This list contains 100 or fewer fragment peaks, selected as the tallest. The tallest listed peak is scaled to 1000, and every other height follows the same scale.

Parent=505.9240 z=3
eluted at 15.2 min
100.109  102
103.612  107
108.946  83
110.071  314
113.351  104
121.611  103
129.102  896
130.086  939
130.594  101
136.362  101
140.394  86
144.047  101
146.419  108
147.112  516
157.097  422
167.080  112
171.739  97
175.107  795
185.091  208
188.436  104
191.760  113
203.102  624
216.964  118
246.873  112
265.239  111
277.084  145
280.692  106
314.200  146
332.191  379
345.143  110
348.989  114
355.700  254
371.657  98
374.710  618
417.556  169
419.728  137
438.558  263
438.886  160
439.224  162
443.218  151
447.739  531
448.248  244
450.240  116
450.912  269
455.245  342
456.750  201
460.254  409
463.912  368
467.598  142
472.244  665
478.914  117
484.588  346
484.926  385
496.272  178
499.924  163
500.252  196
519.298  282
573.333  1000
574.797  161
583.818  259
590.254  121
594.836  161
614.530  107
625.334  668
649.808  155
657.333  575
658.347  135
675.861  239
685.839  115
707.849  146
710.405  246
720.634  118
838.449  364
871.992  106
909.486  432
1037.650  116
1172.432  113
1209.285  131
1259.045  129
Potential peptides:
#1 TTM[+15.9949]EKAGAHLQGGAK	almost certain
Intensity explained: 58%; Bonds covered: 12 of 14; Protein match: Glyceraldehyde-3-phosphate dehydrogenase (GAPDH, P04406); Species: Homo sapiens; Observed mass: 1514.750 Da
Annotation: {"110.071": "Imm-H", "129.102": "y(1)-H2O", "130.086": "y(1)-NH3", "147.112": "y(1)", "175.107": "a(2)", "185.091": "b(2)-H2O", "203.102": "b(2)", "277.084": "int. M[+15.9949]E", "332.191": "y(4)", "355.700": "y(7)^2+", "419.728": "y(9)^2+", "438.558": "y(13)^3+", "443.218": "y(5)-NH3", "455.245": "y(10)^2+", "460.254": "y(5)", "484.588": "precursor-CH4SO^3+", "484.926": "precursor-CH4SO^3+ M+1", "499.924": "precursor-H2O^3+", "500.252": "precursor-NH3^3+", "519.298": "y(11)^2+", "573.333": "y(6)", "583.818": "y(12)^2+", "590.254": "b(5)-NH3", "625.334": "y(13)-CH4SO^2+", "649.808": "b(13)^2+", "657.333": "y(13)^2+", "675.861": "y(14)-CH4SO^2+", "707.849": "y(14)^2+", "838.449": "y(9)", "909.486": "y(10)"}

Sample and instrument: Taxon: Homo sapiens. Precursors were fragmented using HCD.